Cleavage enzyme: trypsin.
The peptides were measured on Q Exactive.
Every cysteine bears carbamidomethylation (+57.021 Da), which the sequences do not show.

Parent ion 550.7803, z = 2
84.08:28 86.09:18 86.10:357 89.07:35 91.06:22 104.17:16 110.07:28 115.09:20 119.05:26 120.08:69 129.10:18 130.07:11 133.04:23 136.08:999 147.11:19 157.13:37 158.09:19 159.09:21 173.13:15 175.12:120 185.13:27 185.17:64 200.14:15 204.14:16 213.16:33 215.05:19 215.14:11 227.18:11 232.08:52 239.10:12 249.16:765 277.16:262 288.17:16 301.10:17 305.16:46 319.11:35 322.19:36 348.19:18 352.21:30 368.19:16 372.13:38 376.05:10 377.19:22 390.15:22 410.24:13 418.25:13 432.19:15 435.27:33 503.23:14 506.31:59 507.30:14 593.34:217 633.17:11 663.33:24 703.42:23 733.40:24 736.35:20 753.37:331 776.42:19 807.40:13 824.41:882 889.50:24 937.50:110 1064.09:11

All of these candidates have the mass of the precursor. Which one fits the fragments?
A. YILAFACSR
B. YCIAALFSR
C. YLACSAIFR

Answer: C (YLACSAIFR).

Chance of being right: 0.99
Matched peaks: imm(L/I) (86.10), imm(F) (120.08), imm(C(cam)) (133.04), imm(Y) (136.08), internal-LA-CO (157.13), y1-NH3 (158.09), y1 (175.12), internal-LA (185.13), internal-AC (232.08), a2 (249.16), b2 (277.16), y5-H2O(2+) (288.17), internal-ACS-H2O (301.10), y2-NH3 (305.16), internal-ACS (319.11), y2 (322.19), b3 (348.19), y6-H2O(2+) (368.19), y6(2+) (377.19), internal-ACSA (390.15), y3-NH3 (418.25), internal-LACS (432.19), y3 (435.27), y4 (506.31), y5 (593.34), y6-NH3 (736.35), y6 (753.37), y7 (824.41), y8 (937.50)